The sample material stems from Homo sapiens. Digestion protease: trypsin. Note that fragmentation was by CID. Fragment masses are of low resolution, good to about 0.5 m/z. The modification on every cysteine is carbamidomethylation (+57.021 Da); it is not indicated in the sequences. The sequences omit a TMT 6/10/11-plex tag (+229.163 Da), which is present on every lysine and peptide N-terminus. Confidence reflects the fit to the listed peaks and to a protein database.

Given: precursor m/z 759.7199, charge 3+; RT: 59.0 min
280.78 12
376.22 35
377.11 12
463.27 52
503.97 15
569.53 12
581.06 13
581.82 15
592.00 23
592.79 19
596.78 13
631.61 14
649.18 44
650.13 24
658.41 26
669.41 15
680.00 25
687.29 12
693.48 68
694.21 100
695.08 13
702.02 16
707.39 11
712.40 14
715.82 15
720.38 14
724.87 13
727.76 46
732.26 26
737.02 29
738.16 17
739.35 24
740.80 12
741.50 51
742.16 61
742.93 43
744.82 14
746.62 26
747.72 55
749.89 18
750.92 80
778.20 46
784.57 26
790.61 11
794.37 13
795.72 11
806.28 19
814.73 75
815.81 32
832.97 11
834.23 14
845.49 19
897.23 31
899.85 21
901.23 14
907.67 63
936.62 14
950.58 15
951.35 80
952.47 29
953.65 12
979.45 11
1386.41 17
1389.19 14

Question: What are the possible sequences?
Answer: PNNNDIDM(+15.99)NLLEGESK (high)

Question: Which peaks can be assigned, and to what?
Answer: 376.22 -> y1, 463.27 -> y2, 592.00 -> y3, 649.18 -> y4, 778.20 -> y5, 747.72 -> y11^2, 669.41 -> b4, 897.23 -> b6, 1386.41 -> b10, 694.21 -> b10^2, 814.73 -> b12^2, 907.67 -> b14^2, 951.35 -> b15^2, 741.50 -> b11-18^2, 377.11 -> y1 isotope, 650.13 -> y4 isotope

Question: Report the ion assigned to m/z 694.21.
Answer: The annotation at m/z 694.21 is b10^2, which stands for the first 10 residues (PNNNDIDMNL), charge 2+.

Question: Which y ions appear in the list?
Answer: y1, y2, y3, y4, y5 and y11.

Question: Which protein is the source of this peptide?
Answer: Plastin-1 (PLS1, Q14651), residues 381 to 396.